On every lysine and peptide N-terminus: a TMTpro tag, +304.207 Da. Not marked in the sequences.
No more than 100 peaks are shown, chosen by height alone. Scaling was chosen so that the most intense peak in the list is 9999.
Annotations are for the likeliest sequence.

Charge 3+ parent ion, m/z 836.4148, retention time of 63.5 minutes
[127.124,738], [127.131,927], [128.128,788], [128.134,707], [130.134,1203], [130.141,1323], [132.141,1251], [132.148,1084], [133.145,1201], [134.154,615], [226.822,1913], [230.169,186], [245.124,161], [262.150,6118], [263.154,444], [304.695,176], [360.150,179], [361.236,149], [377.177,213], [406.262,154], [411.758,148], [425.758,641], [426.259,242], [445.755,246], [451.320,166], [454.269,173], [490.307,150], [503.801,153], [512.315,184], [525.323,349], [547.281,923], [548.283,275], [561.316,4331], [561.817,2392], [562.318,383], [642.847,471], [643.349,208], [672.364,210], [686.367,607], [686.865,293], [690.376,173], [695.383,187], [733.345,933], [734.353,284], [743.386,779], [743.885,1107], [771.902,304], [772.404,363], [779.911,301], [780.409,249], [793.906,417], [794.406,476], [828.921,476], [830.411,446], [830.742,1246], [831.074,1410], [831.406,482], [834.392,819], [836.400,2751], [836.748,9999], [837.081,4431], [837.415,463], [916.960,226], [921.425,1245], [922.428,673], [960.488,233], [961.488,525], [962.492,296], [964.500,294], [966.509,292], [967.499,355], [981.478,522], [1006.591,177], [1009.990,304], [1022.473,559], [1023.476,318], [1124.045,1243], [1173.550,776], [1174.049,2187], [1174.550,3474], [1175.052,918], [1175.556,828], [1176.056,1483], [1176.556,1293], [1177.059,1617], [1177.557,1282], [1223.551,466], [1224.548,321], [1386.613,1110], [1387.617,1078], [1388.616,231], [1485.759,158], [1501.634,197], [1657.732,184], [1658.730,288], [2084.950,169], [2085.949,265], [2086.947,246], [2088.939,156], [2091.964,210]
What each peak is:
127.124: tag reporter
127.131: tag reporter
128.128: tag reporter
128.134: tag reporter
130.134: tag reporter
130.141: tag reporter
132.141: tag reporter
132.148: tag reporter
133.145: tag reporter
134.154: tag reporter
245.124: y2-17
262.150: y2
263.154: y2 13C
304.695: b2(2+)
360.150: y3-17
361.236: b3(2+)
377.177: y3
425.758: b4(2+)
426.259: b4(2+) 13C
445.755: b5-17(2+)
454.269: b5(2+)
503.801: b6(2+)
547.281: y5
548.283: y5 13C
561.316: b7(2+)
561.817: b7(2+) 13C
562.318: b7(2+) 13C2
642.847: b8(2+)
643.349: b8(2+) 13C
686.367: b9(2+)
686.865: b9(2+) 13C
733.345: y7
734.353: y7 13C
743.386: b10(2+)
743.885: b10(2+) 13C
793.906: b11(2+)
794.406: b11(2+) 13C
830.411: parent-18(3+)
830.742: parent-17(3+)
831.074: parent-17(3+) 13C
831.406: parent-17(3+) 13C2
834.392: y8
921.425: y9
922.428: y9 13C
1006.591: b6
1022.473: y10
1023.476: y10 13C
1223.551: y12
1224.548: y12 13C
1386.613: y13
1387.617: y13 13C
1388.616: y13 13C2
1485.759: b10
1501.634: y14
1657.732: y16
1658.730: y16 13C
Candidate sequences:
1) FRLEGVDYSNTSTGEGLDSR, near certain
Mods: only the fixed ones; Chemical formula: C100[13C]7H168N28[15N]2O39; Calculated monoisotopic mass: 2506.2261 Da; Source protein: Uncharacterized protein (Bd0221, Q6MR77); Protein's organism: Bdellovibrio bacteriovorus; Precursor neutral mass: 2506.223 Da

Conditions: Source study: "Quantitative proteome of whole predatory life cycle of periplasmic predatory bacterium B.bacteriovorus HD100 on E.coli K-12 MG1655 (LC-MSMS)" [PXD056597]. The origin of the sample is Bdellovibrio bacteriovorus HD100. Recorded for this sample: strain: HD100 and K-12 MG1655; material: cell pellet; genotype: wild type; medium: Ca/HEPES buffer. Cleavage enzyme: trypsin. Source instrument: Orbitrap Fusion Lumos.